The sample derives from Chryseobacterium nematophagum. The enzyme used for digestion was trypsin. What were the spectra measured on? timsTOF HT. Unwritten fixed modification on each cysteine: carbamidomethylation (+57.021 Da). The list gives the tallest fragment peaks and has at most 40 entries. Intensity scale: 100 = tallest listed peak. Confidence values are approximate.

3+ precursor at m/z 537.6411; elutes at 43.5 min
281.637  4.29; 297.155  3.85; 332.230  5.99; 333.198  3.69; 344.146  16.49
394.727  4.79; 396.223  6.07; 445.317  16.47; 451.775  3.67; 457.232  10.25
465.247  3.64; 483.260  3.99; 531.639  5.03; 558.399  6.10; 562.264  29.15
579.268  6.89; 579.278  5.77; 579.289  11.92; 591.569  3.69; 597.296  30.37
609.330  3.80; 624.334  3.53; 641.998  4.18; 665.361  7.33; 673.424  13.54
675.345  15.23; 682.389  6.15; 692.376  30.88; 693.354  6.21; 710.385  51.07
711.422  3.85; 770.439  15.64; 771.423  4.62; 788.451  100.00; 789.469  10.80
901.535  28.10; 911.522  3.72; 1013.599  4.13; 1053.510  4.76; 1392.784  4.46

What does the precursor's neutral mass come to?
1609.901 Da [(m/z − 1.00728) × 3].

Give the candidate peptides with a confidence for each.
EGKPANIIDN(deam)ILKGK
Confidence in the match: confident

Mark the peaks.
788.451 = y7+, 710.385 = b7+, 692.376 = b7-H2O+, 597.296 = b6+, 901.535 = y8+, 344.146 = internal-IDN(deam), 445.317 = y4+, 770.439 = y7-H2O+, 673.424 = y6+, 579.289 = b6-H2O+, 457.232 = internal-IIDN(deam), 693.354 = b7-NH3+, 682.389 = a7+, 558.399 = y5+, 396.223 = internal-PANI, 332.230 = y3+, 531.639 = precursor-H2O+++, 394.727 = y7++, 1053.510 = b10+, 771.423 = y7-NH3+, 483.260 = b5+, 297.155 = b3-H2O+, 465.247 = b5-H2O+, 624.334 = internal-PANIID

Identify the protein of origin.
Elongation factor Ts (tsf, A0A3M7L7Q4), residues 215 to 229.

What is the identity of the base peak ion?
Ion: y7+. m/z: 788.451. Corresponds to the last 7 residues (DNILKGK), charge 1+.

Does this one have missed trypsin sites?
1 missed: after K13.

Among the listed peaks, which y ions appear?
y3, y4, y5, y6, y7 and y8.